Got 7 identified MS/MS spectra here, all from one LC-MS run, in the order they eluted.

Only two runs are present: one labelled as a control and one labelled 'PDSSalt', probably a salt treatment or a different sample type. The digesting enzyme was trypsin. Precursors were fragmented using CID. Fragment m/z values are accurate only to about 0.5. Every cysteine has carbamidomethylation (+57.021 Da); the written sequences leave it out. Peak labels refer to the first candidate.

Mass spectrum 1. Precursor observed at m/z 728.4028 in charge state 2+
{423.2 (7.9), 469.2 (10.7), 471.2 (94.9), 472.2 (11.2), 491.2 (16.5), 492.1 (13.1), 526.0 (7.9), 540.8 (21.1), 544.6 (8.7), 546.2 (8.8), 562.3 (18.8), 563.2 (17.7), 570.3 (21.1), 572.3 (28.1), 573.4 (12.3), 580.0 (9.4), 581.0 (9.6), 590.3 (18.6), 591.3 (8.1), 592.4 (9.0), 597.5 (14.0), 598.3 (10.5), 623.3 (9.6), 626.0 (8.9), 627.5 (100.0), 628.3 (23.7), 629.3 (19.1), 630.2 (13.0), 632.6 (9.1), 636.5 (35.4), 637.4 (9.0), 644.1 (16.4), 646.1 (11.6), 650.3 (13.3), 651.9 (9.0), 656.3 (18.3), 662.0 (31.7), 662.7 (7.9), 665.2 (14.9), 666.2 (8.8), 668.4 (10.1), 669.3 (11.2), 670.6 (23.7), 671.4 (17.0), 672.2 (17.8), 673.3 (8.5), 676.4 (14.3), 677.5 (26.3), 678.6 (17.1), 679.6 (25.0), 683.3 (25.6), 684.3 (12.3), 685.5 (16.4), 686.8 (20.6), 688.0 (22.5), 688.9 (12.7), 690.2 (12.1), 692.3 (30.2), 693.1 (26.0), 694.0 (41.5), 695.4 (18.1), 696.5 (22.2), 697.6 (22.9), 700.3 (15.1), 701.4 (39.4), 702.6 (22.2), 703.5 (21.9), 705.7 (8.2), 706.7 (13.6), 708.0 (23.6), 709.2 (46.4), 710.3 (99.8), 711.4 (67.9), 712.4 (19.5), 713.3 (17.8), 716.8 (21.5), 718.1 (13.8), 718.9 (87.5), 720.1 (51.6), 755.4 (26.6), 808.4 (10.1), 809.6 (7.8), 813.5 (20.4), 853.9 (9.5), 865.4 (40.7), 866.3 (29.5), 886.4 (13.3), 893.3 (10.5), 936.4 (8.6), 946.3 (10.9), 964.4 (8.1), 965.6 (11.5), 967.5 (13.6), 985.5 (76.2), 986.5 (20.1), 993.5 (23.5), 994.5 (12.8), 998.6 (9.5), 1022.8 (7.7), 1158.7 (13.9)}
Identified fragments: 471.2 y4; 718.9 prec-H2O++; 985.5 b10; 701.4 b7; 636.5 y12++; 755.4 y7; 683.3 b7-H2O; 702.6 b7 13C; 570.3 y5; 986.5 b10 13C; 1158.7 y11; 967.5 b10-H2O; 886.4 b9; 684.3 b7-H2O 13C; 472.2 y4 13C; 998.6 y10
Match: AIICGSVGQVPVQK (almost certain)
Mods: only the fixed ones
Calculated monoisotopic mass: 1454.7915 Da
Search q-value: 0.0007
Order not fixed by the main ion series: A1-I2, G5-V7, G8-Q9, P11-K14

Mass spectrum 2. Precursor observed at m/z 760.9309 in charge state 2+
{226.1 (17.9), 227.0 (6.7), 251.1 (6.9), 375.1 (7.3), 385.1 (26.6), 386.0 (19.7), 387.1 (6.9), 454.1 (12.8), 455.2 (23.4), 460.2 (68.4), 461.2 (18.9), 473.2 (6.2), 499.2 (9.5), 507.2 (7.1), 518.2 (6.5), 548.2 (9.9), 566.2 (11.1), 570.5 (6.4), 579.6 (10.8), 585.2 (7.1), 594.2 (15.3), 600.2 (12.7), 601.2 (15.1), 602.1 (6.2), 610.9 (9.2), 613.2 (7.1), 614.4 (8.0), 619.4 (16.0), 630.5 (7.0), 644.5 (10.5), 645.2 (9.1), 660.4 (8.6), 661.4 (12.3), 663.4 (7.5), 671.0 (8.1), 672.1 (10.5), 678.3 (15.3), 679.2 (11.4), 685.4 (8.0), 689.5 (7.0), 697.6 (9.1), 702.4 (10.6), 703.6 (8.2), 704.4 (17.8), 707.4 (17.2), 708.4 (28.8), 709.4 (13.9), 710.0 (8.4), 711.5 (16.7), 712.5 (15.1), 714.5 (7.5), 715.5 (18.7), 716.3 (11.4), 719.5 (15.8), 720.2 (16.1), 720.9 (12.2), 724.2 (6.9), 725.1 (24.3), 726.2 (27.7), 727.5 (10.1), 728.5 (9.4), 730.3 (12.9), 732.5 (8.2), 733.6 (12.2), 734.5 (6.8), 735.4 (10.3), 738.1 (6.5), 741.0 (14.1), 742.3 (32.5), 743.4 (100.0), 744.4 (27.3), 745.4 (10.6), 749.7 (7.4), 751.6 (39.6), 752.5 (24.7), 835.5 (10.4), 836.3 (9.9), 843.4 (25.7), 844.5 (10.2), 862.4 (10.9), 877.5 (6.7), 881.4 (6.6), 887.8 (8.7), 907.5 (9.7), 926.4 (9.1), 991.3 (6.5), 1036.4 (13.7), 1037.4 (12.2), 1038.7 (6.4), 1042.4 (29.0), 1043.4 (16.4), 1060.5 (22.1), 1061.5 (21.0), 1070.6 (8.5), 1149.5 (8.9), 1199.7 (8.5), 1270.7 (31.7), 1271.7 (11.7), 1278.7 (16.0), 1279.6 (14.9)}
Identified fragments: 751.6 prec-H2O++; 1270.7 y12; 843.4 y8; 715.5 y7; 704.4 y13++; 678.3 b6; 661.4 b6-NH3; 1271.7 y12 13C; 716.3 y7 13C; 644.5 y6; 844.5 y8 13C; 548.2 b5-NH3; 660.4 b6-H2O; 1070.6 y10; 1199.7 y11; 251.1 b2; 877.5 b8
Match: LHAENIQASVAVLR (highly likely)
Mods: none
Calculated monoisotopic mass: 1519.8471 Da
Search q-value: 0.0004
Order not fixed by the main ion series: N5-I6, S9-R14

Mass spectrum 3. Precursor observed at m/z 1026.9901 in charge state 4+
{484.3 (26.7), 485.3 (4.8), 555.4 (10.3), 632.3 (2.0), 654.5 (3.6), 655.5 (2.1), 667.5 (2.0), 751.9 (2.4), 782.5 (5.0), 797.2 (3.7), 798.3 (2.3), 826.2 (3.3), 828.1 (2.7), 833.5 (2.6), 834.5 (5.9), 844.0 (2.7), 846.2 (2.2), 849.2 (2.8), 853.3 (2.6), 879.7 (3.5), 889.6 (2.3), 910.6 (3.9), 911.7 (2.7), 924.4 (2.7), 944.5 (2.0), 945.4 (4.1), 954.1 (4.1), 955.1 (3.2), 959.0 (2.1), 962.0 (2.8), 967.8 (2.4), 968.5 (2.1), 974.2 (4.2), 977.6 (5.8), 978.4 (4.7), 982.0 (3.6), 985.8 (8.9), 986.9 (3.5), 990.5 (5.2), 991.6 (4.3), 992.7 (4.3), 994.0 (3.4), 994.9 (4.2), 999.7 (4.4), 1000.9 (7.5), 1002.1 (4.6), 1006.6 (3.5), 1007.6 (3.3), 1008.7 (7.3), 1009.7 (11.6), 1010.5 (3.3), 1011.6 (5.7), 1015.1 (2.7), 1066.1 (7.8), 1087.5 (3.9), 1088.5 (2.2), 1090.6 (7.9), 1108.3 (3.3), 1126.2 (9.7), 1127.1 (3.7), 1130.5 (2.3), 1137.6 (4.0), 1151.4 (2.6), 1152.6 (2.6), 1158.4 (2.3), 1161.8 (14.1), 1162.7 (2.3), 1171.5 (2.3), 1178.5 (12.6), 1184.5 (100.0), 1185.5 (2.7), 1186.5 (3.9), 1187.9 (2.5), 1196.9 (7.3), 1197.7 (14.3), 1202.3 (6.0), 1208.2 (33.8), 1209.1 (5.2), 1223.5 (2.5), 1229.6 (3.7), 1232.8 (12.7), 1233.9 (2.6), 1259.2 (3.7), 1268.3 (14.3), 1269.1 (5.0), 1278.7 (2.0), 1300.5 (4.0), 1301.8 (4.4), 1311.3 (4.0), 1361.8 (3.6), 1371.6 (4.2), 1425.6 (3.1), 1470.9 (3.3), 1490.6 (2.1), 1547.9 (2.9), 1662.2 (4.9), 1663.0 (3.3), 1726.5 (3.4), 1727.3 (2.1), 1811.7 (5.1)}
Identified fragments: 1184.5 b35+++; 1208.2 b36+++; 484.3 y4; 1268.3 b25++; 1161.8 b22++; 1232.8 b24++; 1178.5 b35-H2O+++ or b35-NH3+++; 555.4 y5; 1126.2 b21++; 1011.6 y10; 782.5 y7; 1662.2 b33++; 485.3 y4 13C; 654.5 y6; 1425.6 b28++
Match: [+42.0106]-ADKEPVVERPVAEEEGEDSAAAAAAGEEEDTGAQVAPIVR (almost certain)
Mods: acetylation on the N-terminus
Calculated monoisotopic mass: 4103.9407 Da
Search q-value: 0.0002
Order not fixed by the main ion series: A1-A21, G26-E28, E29-D30, T31-A33, P37-R40

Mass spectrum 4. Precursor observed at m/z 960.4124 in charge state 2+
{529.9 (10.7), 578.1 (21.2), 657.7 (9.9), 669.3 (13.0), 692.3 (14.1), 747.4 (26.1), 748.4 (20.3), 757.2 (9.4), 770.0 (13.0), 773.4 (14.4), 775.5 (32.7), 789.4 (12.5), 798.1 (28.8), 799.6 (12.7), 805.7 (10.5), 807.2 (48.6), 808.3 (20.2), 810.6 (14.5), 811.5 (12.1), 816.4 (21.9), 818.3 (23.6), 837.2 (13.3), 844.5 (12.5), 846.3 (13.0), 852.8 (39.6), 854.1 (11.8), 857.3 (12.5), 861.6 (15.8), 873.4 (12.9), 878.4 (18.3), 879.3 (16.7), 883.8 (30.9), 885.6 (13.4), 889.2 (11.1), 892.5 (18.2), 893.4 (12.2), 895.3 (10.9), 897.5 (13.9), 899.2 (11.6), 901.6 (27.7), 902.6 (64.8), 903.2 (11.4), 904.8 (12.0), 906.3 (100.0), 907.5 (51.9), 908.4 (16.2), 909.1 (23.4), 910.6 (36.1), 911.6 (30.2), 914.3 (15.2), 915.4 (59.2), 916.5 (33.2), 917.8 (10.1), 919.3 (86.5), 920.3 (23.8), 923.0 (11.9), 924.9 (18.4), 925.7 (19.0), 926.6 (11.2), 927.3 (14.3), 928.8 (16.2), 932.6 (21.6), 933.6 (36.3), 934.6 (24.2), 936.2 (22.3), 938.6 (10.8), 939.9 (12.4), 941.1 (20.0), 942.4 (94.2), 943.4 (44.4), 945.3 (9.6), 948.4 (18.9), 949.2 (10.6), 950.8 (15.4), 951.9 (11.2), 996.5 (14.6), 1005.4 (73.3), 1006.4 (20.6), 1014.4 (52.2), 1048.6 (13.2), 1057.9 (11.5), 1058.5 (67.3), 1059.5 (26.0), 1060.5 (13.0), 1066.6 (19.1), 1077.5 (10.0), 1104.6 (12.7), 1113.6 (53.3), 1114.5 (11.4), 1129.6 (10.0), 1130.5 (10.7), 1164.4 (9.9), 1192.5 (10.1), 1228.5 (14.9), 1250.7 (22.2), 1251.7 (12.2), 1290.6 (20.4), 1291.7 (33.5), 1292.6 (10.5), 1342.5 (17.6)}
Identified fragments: 906.3 y8; 1005.4 y9; 915.4 b10; 1113.6 b12; 1014.4 b11; 907.5 y8 13C; 807.2 y7; 916.5 b10 13C; 578.1 y5; 1006.4 y9 13C; 808.3 y7 13C; 1342.5 b14; 1228.5 b13; 996.5 b11-H2O; 692.3 y6; 1114.5 b12 13C
Match: SGDVGGDDLVVVDNPCACA (highly likely)
Mods: only the fixed ones
Calculated monoisotopic mass: 1918.8037 Da
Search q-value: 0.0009
Order not fixed by the main ion series: S1-V10, P15-A19

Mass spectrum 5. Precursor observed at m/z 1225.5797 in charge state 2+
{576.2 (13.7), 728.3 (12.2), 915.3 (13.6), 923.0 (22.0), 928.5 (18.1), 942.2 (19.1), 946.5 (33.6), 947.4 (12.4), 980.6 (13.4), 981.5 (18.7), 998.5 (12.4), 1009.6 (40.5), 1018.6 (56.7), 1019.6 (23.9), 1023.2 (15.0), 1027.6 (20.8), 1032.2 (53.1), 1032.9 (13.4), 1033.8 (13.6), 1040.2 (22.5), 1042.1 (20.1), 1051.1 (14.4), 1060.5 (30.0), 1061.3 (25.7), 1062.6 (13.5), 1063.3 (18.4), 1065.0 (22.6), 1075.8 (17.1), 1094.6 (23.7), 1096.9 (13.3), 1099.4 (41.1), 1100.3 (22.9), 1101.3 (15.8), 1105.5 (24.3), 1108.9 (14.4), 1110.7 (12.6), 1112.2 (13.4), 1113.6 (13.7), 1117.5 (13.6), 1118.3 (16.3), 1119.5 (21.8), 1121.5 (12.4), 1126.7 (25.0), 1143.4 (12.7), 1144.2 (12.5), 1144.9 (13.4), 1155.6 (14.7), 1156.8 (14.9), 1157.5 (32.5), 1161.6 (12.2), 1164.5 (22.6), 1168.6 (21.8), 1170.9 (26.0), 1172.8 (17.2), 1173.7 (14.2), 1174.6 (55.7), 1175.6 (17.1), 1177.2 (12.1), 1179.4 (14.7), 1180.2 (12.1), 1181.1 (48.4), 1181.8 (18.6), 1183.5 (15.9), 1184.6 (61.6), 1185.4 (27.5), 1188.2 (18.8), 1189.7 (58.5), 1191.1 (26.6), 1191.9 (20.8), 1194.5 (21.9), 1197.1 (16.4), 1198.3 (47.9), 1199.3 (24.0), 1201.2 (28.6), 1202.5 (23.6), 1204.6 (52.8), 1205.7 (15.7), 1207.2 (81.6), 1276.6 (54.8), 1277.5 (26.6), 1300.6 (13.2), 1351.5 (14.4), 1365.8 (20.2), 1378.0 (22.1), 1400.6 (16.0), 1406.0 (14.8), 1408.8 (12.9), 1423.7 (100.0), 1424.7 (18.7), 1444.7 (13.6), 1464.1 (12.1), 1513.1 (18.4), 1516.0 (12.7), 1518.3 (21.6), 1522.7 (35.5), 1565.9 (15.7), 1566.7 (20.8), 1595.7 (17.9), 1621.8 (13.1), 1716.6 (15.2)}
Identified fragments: 1423.7 y14; 1189.7 y12; 1018.6 y20++; 1174.6 b11; 1276.6 y13; 1009.6 b10-H2O; 1522.7 y15; 946.5 y10; 1060.5 y11; 1277.5 y13 13C; 1061.3 y11 13C; 1027.6 b10; 1424.7 y14 13C; 928.5 b9; 1175.6 b11 13C; 576.2 y6; 1621.8 y16; 947.4 y10 13C
Match: SIVDPSTEVVFSENPDSAAVDSGK (almost certain)
Mods: none
Calculated monoisotopic mass: 2449.1496 Da
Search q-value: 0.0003
Order not fixed by the main ion series: S1-D4, P5-E8, P15-A18, A19-K24

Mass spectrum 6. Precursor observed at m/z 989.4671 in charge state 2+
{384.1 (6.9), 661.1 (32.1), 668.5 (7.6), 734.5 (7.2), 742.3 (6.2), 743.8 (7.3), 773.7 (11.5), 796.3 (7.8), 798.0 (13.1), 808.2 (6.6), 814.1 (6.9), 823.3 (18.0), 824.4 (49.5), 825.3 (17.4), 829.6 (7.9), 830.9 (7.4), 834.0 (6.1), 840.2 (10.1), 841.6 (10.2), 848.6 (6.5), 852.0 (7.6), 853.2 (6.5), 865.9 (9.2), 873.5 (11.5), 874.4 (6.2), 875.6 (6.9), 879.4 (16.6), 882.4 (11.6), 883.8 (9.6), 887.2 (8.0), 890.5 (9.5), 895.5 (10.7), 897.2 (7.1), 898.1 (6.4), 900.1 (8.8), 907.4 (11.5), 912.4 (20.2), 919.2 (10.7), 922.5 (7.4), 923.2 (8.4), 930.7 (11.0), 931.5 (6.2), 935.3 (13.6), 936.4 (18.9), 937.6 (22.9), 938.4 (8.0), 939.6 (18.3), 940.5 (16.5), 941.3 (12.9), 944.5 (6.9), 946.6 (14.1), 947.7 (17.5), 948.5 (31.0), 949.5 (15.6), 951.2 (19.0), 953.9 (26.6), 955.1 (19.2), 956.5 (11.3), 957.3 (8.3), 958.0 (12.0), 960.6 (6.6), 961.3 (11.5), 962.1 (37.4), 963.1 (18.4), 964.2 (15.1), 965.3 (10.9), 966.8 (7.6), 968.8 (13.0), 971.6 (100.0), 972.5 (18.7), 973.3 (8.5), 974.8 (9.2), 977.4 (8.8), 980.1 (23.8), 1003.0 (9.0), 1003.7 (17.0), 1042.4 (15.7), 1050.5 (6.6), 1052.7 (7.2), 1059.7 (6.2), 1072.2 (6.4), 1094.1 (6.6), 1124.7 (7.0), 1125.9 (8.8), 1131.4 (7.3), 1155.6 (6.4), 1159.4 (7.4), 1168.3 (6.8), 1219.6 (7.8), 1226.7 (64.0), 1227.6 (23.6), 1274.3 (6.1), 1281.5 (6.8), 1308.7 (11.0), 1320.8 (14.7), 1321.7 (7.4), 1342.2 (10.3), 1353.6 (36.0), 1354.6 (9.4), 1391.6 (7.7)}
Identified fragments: 1353.6 y12; 936.4 b8; 823.3 b7; 879.4 y15++; 1042.4 y9; 798.0 y14++; 895.5 y8; 1354.6 y12 13C; 384.1 b3; 808.2 y7; 1155.6 y10
Match: GYYIQPTIFSDVQDGM[+15.9949]K (highly likely)
Mods: oxidation on M16
Calculated monoisotopic mass: 1976.9190 Da
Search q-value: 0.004
Order not fixed by the main ion series: G1-Y2, I4-Q5, P6-T7, D11-K17

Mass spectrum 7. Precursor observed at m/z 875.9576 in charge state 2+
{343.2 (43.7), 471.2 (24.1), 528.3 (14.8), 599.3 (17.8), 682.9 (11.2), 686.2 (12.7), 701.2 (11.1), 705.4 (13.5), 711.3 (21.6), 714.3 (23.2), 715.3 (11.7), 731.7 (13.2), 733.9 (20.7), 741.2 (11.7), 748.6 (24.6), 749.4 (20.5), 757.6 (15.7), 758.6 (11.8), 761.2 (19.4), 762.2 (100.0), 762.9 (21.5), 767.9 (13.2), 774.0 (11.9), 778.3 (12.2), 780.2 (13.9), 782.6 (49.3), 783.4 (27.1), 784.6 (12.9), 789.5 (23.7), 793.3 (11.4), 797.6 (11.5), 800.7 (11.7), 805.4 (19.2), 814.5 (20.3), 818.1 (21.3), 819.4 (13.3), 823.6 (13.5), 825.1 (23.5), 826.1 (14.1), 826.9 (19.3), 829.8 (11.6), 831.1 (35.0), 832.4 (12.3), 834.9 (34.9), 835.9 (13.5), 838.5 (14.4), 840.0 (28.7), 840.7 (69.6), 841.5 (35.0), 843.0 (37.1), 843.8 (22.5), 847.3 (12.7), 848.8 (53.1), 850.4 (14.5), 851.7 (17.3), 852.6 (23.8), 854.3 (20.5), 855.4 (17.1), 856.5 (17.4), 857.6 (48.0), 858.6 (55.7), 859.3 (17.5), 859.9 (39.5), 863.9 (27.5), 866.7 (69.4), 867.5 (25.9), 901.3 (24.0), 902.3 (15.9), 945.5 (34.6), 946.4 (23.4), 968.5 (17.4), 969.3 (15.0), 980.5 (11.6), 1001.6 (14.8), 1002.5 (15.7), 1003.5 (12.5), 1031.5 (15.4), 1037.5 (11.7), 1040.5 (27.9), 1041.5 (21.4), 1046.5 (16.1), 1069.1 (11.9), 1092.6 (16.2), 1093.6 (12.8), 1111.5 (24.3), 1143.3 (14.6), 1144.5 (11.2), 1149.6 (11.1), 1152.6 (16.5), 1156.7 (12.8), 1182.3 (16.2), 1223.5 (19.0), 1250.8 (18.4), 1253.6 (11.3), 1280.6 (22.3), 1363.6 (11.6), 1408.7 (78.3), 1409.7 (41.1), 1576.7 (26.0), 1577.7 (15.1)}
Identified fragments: 1408.7 y13; 840.7 y16++; 866.7 prec-H2O++; 343.2 y3 or b4; 1409.7 y13 13C; 1040.5 y9; 1576.7 b16; 1111.5 y10; 471.2 y4; 714.3 y7; 1280.6 b13; 711.3 b8; 1041.5 y9 13C; 1223.5 b12; 599.3 y6; 856.5 b9-H2O; 1152.6 b11; 1577.7 b16 13C; 528.3 y5; 715.3 y7 13C; 1037.5 b10
Match: ALSALLAAYYDAGQPAR (almost certain)
Mods: none
Calculated monoisotopic mass: 1749.9050 Da
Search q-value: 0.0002
Order not fixed by the main ion series: L2-A4, L5-A7, Q14-A16